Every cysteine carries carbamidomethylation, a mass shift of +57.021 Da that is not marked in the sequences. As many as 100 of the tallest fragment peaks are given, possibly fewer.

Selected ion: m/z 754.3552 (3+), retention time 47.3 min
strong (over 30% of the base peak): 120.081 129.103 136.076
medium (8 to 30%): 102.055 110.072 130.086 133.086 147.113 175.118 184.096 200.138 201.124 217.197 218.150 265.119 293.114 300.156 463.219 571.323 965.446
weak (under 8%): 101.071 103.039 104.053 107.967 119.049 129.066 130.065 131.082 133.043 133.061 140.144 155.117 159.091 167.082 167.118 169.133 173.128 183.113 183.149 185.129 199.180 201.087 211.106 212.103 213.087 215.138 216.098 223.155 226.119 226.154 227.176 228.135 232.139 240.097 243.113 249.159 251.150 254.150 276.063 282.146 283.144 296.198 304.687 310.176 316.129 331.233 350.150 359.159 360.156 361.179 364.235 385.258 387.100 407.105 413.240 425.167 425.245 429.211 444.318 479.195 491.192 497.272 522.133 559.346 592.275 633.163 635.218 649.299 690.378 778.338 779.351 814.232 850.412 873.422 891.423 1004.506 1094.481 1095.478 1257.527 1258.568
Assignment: AK[Succinyl]YWELIYEDCMDLIAK [very high, 99%]
Modified residues: succinylation on K2
Chemical formula: C103H153N21O32S2
Calculated mass: 2260.0432 Da
Intensity explained: 47%
Cleavages seen: 15 of 16
Protein: Citrate synthase, mitochondrial (Cs, Q9CZU6)
Taxon: Mus musculus
Peak assignments:
E immonium	102.06
M immonium	104.05
y1-H2O	129.10
y1-NH3	130.09
C(cam) immonium	133.04
Y immonium	136.08
y1	147.11
W immonium	159.09
y2-H2O	200.14
y2-NH3	201.12
y2	218.15
b2-H2O	282.15
b2	300.16
y3	331.23
int MDL	360.16
int DCM	407.11
int DLIA	413.24
int WEL	429.21
y4	444.32
b3	463.22
int YWE	479.20
int DCMD	522.13
y5	559.35
int YWEL	592.28
b4	649.30
y6	690.38
b5	778.34
y7	850.41
b6-H2O	873.42
b6	891.42
y8	965.45
b7	1004.51
y9	1094.48

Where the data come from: Material from Mus musculus was analysed. Brain tissue lysed in urea buffer with nicotinamide and trichostatin A, trypsin-digested, succinyllysine peptides enriched with antibody beads, C18 ZipTip desalting; EASY-nLC 1200 reverse-phase gradient, Q Exactive HF(-X) data-dependent HCD, label-free quantification. The sample: strain: C57BL/6; material: brain tissue; treatment: sham (saline injection); time: 3 days after surgery; extract: succinyllysine-enriched peptides. The peptides come from proteins digested with trypsin. MS2 spectra: HCD, acquired on Q Exactive HF.